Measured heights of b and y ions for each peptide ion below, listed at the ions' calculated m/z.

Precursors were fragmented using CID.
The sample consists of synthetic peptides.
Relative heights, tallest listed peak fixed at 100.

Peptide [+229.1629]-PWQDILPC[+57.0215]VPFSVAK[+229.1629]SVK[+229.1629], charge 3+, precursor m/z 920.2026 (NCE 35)
376.276 12 y1
460.321 3 y4²⁺
475.344 3 y2
495.839 6 y5²⁺
513.302 4 b2
545.373 4 y6²⁺
562.376 12 y3
588.889 9 y7²⁺
641.361 6 b3
662.424 1 y8²⁺
710.950 58 y9²⁺
756.388 49 b4
760.484 10 y10²⁺
840.500 3 y11²⁺
869.472 39 b5
889.026 100 y12²⁺
945.568 15 y13²⁺
982.556 67 b6
990.671 16 y5
1002.110 23 y14²⁺
1059.624 8 y15²⁺
1089.740 7 y6
1099.116 16 b15²⁺
1123.653 6 y16²⁺
1142.632 9 b16²⁺
1176.772 7 y7
1192.166 5 b17²⁺
1216.692 3 y17²⁺
1239.639 7 b8
1323.840 2 y8
1338.708 13 b9
1420.893 34 y9
1519.961 2 y10
1679.992 1 y11
1777.045 7 y12
1890.129 1 y13

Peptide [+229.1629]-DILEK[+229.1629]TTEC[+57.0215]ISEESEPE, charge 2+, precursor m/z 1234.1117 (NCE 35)
458.281 1 b2
571.365 2 b3
694.906 4 b8²⁺
700.408 3 b4
774.921 8 b9²⁺
831.463 8 b10²⁺
874.979 4 b11²⁺
939.500 9 b12²⁺
1004.021 21 b13²⁺
1047.537 12 b14²⁺
1057.666 4 b5
1112.059 100 b15²⁺
1158.714 2 b6
1160.585 2 b16²⁺
1259.761 1 b7
1388.804 7 b8
1548.834 2 b9
1661.918 4 b10
1767.816 1 y13
1877.993 1 b12

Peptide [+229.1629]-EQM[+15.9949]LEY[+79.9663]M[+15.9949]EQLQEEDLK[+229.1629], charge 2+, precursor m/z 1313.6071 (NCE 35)
376.276 14 y1
487.271 19 b2
489.360 100 y2
604.387 26 y3
616.340 1 y8²⁺
634.307 9 b3
733.429 25 y4
747.391 11 b4
754.379 1 y10²⁺
862.472 33 y5
875.894 2 y11²⁺
876.433 26 b5
940.415 1 y12²⁺
990.531 29 y6
996.957 2 y13²⁺
1070.475 3 y14²⁺
1103.615 32 y7
1119.463 17 b6
1134.504 2 y15²⁺
1231.673 31 y8
1266.499 28 b7
1360.716 13 y9
1395.541 14 b8
1507.751 13 y10
1523.600 11 b9
1636.684 17 b10
1750.781 15 y11
1764.742 8 b11
1879.823 5 y12
1893.785 7 b12
1992.907 7 y13

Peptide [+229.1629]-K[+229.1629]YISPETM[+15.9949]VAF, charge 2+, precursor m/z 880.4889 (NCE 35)
584.275 1 y5
587.428 5 b1
588.855 9 b6²⁺
639.379 18 b7²⁺
713.317 65 y6
750.491 5 b2
762.431 97 b9²⁺
797.949 100 b10²⁺
810.370 11 y7
863.576 17 b3
897.402 3 y8
950.608 25 b4
1173.550 2 y10
1176.703 9 b6
1277.751 6 b7
1424.786 2 b8

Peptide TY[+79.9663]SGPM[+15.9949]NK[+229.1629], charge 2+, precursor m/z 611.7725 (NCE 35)
345.085 59 b2
367.707 16 y4²⁺
376.276 30 y1
396.218 5 y5²⁺
432.117 32 b3
439.734 50 y6²⁺
489.138 18 b4
490.319 28 y2
561.249 5 y7²⁺
586.191 8 b5
637.354 4 y3
733.226 10 b6
734.407 41 y4
791.428 45 y5
847.269 12 b7
878.460 100 y6

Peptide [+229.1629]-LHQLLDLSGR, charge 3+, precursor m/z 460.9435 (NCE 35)
232.140 2 y2
240.660 5 b2²⁺
304.690 100 b3²⁺
319.172 12 y3
330.687 1 y6²⁺
343.254 5 b1
361.232 87 b4²⁺
387.229 1 y7²⁺
417.774 27 b5²⁺
432.257 23 y4
475.287 25 b6²⁺
480.313 38 b2
531.829 2 b7²⁺
547.283 56 y5
575.345 1 b8²⁺
608.372 10 b3
660.367 52 y6
721.456 3 b4
773.452 13 y7

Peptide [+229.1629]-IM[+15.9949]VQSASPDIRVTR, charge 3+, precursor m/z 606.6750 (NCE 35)
322.714 100 y5²⁺
822.453 5 b13²⁺
1174.598 15 b9